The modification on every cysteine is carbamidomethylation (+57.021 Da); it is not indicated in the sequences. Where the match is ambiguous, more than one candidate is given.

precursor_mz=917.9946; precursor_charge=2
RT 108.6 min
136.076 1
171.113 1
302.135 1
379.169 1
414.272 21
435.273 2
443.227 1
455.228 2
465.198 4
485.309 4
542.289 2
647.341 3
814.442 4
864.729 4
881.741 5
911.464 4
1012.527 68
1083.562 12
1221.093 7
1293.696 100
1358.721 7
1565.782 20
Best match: AVVSGGAPLAPHVEDFLR [0.90]
Mods: none
Formula: C83H131N23O24
Calculated mass: 1833.9737 Da
Explained intensity: 76%
Bonds covered: 6 of 17
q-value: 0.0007
Organism: Chlamydomonas reinhardtii
Neutral mass: 1833.975 Da
Order taken from the database: A1-V2, S4-A7, P8-L9, P11-D15, F16-R18
Interpreted peaks:
- 435.273: y3
- 1012.527: y8
- 1083.562: y9
- 1293.696: y11
- 647.341: y11 2+
- 1565.782: y15
- 171.113: b2
- 542.289: b7

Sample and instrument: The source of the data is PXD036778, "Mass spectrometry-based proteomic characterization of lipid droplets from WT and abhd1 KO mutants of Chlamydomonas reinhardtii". Sample origin: Chlamydomonas reinhardtii. Recorded for this sample: material: isolated lipid droplets; treatment: nitrogen starvation; genotype: wild type. The proteins underwent trypsin digestion. The mass spectrometer used for acquisition was Q Exactive HF.